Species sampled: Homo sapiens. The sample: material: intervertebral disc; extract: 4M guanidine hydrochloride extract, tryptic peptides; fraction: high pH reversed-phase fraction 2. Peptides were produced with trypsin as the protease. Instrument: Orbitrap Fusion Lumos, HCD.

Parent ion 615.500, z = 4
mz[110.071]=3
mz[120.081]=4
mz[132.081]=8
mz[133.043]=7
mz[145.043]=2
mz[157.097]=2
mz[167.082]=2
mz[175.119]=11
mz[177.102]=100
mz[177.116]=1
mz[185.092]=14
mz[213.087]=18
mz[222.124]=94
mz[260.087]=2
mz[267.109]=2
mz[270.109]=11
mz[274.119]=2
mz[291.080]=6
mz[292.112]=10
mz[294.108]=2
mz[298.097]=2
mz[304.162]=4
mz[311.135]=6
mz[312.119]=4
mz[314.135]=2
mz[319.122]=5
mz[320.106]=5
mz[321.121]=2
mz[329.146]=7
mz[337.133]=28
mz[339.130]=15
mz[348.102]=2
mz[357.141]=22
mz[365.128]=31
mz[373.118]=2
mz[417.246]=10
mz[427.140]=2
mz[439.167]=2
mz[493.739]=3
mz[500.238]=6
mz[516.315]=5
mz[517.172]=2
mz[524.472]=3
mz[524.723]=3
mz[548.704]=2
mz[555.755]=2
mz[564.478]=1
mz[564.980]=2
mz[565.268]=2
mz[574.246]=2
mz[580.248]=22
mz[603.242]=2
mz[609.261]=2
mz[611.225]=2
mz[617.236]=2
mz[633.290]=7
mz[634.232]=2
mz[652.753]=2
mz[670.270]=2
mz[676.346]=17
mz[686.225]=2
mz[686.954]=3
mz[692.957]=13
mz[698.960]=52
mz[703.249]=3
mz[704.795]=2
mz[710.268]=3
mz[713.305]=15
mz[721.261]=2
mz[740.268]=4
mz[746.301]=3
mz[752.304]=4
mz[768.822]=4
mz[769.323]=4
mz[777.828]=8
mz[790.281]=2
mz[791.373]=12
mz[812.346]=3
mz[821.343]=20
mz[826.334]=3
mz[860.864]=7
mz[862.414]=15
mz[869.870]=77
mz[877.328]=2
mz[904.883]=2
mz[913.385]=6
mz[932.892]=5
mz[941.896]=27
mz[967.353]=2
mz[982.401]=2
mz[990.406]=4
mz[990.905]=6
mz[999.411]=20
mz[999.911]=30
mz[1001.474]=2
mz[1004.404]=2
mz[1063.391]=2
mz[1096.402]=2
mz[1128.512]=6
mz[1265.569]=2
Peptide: [Carbamidomethyl]-FC[Carbamidomethyl]PDGSPSEC[Carbamidomethyl]HEHADC[Carbamidomethyl]VLER - leaning
Precursor neutral mass: 2457.971 Da
Fragment ions: 110.071 imm H, 120.081 imm F, 133.043 imm C(cam), 157.097 int. SP-CO, 167.082 int. SP-H2O, 175.119 y1, 177.102 a1, 185.092 int. SP, 213.087 int. PD, 260.087 int. DGS, 267.109 int. HE, 270.109 int. PDG, 298.097 int. C[Carbamidomethyl]H, 304.162 y2, 314.135 int. PSE, 329.146 int. GSPS, 337.133 a2, 357.141 int. PDGS, 365.128 b2, 373.118 int. C[Carbamidomethyl]PD, 417.246 y3, 427.140 int. EC[Carbamidomethyl]H, 500.238 y8²⁺, 516.315 y4, 524.472 y18⁴⁺, 524.723 y18⁴⁺ M+1, 555.755 y9-H2O²⁺, 564.478 y19⁴⁺, 580.248 y14³⁺, 609.261 y15³⁺, 611.225 int. PSEC[Carbamidomethyl]H, 633.290 y10²⁺, 634.232 b5, 676.346 y5, 698.960 y18³⁺, 703.249 b6-H2O, 704.795 y11-NH3²⁺, 713.305 y11²⁺, 721.261 b6, 740.268 int. PSEC[Carbamidomethyl]HE, 752.304 y19³⁺, 768.822 y12-H2O²⁺, 769.323 y12-H2O²⁺ M+1, 777.828 y12²⁺, 791.373 y6, 821.343 y13²⁺, 860.864 y14-H2O²⁺, 862.414 y7, 869.870 y14²⁺, 913.385 y15²⁺, 932.892 y16-H2O²⁺, 941.896 y16²⁺, 990.406 y17-H2O²⁺, 990.905 y17-NH3²⁺, 999.411 y17²⁺, 999.911 y17²⁺ M+1, 1128.512 y9, 1265.569 y10